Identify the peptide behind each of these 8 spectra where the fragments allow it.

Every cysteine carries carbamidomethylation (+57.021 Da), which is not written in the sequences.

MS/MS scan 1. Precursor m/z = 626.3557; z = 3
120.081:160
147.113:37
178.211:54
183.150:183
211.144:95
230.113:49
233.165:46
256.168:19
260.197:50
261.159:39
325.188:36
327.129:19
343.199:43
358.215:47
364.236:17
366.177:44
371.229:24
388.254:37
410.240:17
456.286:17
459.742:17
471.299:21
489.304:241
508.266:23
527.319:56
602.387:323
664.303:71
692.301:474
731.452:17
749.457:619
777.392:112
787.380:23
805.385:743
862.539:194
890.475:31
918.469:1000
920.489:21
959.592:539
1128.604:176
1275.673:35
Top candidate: (pyro)-QNTIDHLLPLFLTQLK - high
Precursor error: -0.3 ppm
Matched intensity: 97%
Species: Trichoplusia ni
Order taken from the database: Q1-T3, I4-H6
Annotated peaks:
F immonium 120.081
y1 147.113
LP-CO internal 183.150
LP internal 211.144
TQ internal 230.113
LF-CO internal 233.165
y2 260.197
LF internal 261.159
LTQ-H2O internal 325.188
b3 327.129
LTQ internal 343.199
PLF internal 358.215
HLL internal 364.236
IDH internal 366.177
y3-NH3 371.229
y3 388.254
b8²⁺ 459.742
LPLF internal 471.299
y4 489.304
b9²⁺ 508.266
y5 602.387
a6 664.303
b6 692.301
y6-H2O 731.452
y6 749.457
a7 777.392
b7-H2O 787.380
b7 805.385
y7 862.539
a8 890.475
b8 918.469
y8 959.592
b10 1128.604
b11 1275.673

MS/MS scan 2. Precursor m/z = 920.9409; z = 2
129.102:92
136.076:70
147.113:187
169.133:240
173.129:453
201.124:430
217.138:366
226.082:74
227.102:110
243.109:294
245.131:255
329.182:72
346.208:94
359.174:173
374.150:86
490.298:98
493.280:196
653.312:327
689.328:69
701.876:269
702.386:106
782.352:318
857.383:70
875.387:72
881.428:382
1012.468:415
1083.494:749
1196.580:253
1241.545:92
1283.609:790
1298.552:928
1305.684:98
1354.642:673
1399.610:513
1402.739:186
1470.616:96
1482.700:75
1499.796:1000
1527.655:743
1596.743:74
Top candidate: LMNQASLAMVECFQAK - high
Precursor error: -0.5 ppm
Matched intensity: 54%
Species: Trichoplusia ni
Order taken from the database: L1-M2, Q14-A15
Annotated peaks:
y1-H2O 129.102
y1 147.113
y2-NH3 201.124
a2 217.138
NQ internal 243.109
b2 245.131
y3-NH3 329.182
y3 346.208
b3 359.174
MNQ internal 374.150
y4 493.280
y5 653.312
y6 782.352
y7 881.428
y8 1012.468
y9 1083.494
y10 1196.580
y11 1283.609
y12 1354.642
y13 1482.700
y14 1596.743

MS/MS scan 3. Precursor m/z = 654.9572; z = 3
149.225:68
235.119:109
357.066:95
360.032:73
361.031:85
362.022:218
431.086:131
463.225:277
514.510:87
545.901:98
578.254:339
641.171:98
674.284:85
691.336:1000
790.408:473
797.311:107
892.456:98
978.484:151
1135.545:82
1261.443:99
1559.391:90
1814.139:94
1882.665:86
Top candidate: AMHGGGGNDTSSTVIDNSSR - fairly high
Precursor error: +0.0 ppm
Matched intensity: 58%
Species: Trichoplusia ni
Order taken from the database: A1-D9, T10-S11, S12-T13, N17-R20
Annotated peaks:
y4 463.225
y5 578.254
y6 691.336
y7 790.408
b9 797.311
y9 978.484

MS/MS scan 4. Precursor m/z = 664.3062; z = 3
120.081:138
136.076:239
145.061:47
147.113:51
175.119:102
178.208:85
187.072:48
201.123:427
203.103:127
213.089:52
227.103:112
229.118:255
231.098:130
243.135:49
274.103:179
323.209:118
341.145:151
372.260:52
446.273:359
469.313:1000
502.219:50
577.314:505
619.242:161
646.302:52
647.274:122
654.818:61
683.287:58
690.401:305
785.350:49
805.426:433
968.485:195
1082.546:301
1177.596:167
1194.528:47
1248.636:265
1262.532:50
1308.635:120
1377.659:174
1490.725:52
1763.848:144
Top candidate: TETTSYPENYDLMGTLR - high
Precursor error: -1.1 ppm
Matched intensity: 53%
Order taken from the database: T1-E2, T3-Y6, P7-N9, G14-L16
Annotated peaks:
Y immonium 136.076
y1 175.119
DL-CO internal 201.123
a2 203.103
b2-H2O 213.089
PE internal 227.103
DL internal 229.118
b2 231.098
PEN internal 341.145
y4 446.273
b5-H2O 502.219
y5 577.314
y11-NH3²⁺ 646.302
y11²⁺ 654.818
b6 683.287
y6 690.401
y7 805.426
y8 968.485
y11 1308.635

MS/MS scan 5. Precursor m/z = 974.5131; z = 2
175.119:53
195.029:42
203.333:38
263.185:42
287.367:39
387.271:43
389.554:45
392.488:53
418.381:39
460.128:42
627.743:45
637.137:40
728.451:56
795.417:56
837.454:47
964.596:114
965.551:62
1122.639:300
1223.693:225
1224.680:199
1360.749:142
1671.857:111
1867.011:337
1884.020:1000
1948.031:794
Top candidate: LVM(ox)NNHTGTHVLNNVLR - fairly high
Precursor error: +0.4 ppm
Matched intensity: 41%
Order taken from the database: L1-N5, G8-V11, L12-N14, V15-L16
Annotated peaks:
y1 175.119
y3 387.271
y6 728.451
y10 1122.639
y11 1223.693
y12 1360.749
p 1948.031

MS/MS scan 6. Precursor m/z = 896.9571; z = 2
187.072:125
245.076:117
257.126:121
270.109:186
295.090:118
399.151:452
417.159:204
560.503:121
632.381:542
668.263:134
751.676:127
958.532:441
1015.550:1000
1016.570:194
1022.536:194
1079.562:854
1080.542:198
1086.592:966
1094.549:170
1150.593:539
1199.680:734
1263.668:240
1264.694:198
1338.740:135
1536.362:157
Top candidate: DATEILAGPM(ox)ITFIER - fairly high
Precursor error: -4.5 ppm
Matched intensity: 60%
Species: Trichoplusia ni
Order taken from the database: D1-A2, T3-E4, P9-R16
Annotated peaks:
b2 187.072
b3-H2O 270.109
b4-H2O 399.151
b4 417.159
y8-CH4SO 958.532
y8 1022.536
y9 1079.562
y10-CH4SO 1086.592
y10 1150.593
y11-CH4SO 1199.680
y11 1263.668

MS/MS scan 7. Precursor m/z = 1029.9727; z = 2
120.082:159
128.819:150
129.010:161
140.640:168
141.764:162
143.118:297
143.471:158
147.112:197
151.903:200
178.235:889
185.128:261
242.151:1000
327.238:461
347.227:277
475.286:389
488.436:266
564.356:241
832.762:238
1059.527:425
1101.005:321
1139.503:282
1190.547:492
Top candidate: LAGIEDSSFGM(ox)DDMVQSLK - low; alternatively LAGIEDSSFGMDDM(ox)VQSLK - very low
Annotated peaks, assuming the first:
F immonium 120.082
y1 147.112
b2 185.128
b3 242.151
y3 347.227
y4 475.286
y10 1139.503

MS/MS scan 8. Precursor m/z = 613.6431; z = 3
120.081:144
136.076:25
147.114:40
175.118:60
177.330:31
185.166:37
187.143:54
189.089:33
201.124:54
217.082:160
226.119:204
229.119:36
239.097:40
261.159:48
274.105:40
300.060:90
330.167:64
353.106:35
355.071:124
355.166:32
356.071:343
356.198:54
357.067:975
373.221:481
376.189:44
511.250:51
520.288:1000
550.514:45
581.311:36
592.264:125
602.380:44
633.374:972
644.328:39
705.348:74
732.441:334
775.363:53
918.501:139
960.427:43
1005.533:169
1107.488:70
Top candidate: TDIFDLESGEVIFPTR - high
Precursor error: -1.3 ppm
Matched intensity: 64%
Species: Trichoplusia ni
Order taken from the database: T1-D2, F4-D5, G9-E10, P14-T15
Annotated peaks:
F immonium 120.081
y1 175.118
a2 189.089
DI-CO internal 201.124
b2 217.082
DI internal 229.119
IF internal 261.159
ESG internal 274.105
b3 330.167
y3-NH3 356.198
y3 373.221
DIF internal 376.189
y4 520.288
b5 592.264
y5 633.374
b6 705.348
y6 732.441
y8 918.501
b9-H2O 960.427
y9 1005.533
b10 1107.488

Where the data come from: The study's record names Spodoptera frugiperda and Trichoplusia ni. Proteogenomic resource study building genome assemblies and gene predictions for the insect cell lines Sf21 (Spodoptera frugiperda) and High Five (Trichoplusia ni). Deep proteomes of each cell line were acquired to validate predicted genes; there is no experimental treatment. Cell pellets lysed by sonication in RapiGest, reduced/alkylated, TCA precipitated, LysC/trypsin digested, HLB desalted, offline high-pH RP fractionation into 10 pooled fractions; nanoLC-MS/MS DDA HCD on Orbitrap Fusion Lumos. Proteins were cut into peptides with trypsin. Where isotope peaks gave a fragment's charge, it was converted to its singly charged m/z.